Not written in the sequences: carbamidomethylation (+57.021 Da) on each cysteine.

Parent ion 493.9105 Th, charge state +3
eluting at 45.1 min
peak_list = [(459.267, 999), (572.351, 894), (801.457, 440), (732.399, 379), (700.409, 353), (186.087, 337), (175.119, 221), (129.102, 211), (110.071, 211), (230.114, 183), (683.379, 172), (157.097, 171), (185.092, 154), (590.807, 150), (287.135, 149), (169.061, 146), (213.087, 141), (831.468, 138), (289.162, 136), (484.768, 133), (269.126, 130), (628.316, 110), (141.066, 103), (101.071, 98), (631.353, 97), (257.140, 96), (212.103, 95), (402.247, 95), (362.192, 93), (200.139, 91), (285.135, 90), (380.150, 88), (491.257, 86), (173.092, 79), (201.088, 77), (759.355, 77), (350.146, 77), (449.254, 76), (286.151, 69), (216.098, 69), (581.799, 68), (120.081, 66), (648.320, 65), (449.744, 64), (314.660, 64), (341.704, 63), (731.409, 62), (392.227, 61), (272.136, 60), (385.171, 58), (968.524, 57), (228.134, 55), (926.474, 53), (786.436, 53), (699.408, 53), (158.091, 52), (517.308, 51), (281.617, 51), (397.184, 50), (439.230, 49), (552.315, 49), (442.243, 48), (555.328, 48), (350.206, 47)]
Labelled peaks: y1+ at 175.119, y4+ at 517.308, y5+ at 631.353, y6+ at 732.399, y7+ at 831.468, y8+ at 968.524, y8++ at 484.768, y10++ at 590.807, y11++ at 648.320, b2+ at 185.092, y1-NH3+ at 158.091, y10-H2O++ at 581.799, a2+ at 157.097, PDH internal at 350.146, Q immonium at 101.071, H immonium at 110.071
First choice: SPDPDHVTNTQLR
Certainty: 99%
Modified residues: none | Elemental formula: C61H98N20O23 | Calculated mass: 1478.7114 Da | Precursor mass error: -1.1 ppm | Explained intensity: 24% | Backbone bonds with an ion: 8 of 12 | From protein: Maestro heat-like repeat-containing protein family member 1 (DPMN_177843, A0A9D4IM11) | Position in protein: 461-473 | Measured neutral mass: 1478.710 Da | Order not shown by the fragments: S1-P2, P4-D5, T10-L12

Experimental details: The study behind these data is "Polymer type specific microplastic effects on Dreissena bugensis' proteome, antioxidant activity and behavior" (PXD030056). The origin of the sample is Dreissena rostriformis bugensis. Sample details: material: digestive gland. Digested with trypsin. Spectra from Q Exactive HF-X.